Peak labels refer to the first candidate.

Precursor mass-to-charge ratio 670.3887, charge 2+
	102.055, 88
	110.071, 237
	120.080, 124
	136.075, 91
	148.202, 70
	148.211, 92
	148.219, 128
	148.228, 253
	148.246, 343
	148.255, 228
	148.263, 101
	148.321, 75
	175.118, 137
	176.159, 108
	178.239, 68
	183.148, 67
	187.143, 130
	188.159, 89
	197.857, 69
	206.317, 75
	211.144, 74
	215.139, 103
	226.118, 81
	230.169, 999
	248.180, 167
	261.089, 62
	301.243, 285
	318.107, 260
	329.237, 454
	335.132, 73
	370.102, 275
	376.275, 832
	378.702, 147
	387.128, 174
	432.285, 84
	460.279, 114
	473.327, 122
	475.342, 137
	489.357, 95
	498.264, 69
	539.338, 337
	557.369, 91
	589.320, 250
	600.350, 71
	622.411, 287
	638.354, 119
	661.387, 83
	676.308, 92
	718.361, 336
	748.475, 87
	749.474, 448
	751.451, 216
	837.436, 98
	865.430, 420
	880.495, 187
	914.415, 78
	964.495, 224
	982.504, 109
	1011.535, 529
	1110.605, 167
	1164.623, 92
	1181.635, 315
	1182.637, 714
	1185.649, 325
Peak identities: 376.275 is y1, 475.342 is y2, 622.411 is y3, 751.451 is y4, 880.495 is y5, 1011.535 is y6, 329.237 is b1, 460.279 is b2, 589.320 is b3, 718.361 is b4, 865.430 is b5, 964.495 is b6, 301.243 is a1, 432.285 is a2, 837.436 is a5, 661.387 is p-H2O 2+, 102.055 is immonium E, 120.080 is immonium F, 230.169 is whole tag
Assignment: (+229.16)-VMEEFVK(+229.16) (prob. 99%)
Mods: a TMT 6/10/11-plex tag on the N-terminus and a TMT 6/10/11-plex tag on K7 | Mass error: +0.4 ppm | Explained intensity: 45% | Backbone bonds with an ion: 6 of 6 | Organism: Felis catus | Observed mass: 1338.763 Da | Order taken from the database: none

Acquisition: Taxonomy: Felis catus. Recorded for this sample: material: kidney cortex. Proteolytic enzyme: trypsin. MS used: Orbitrap Fusion Lumos.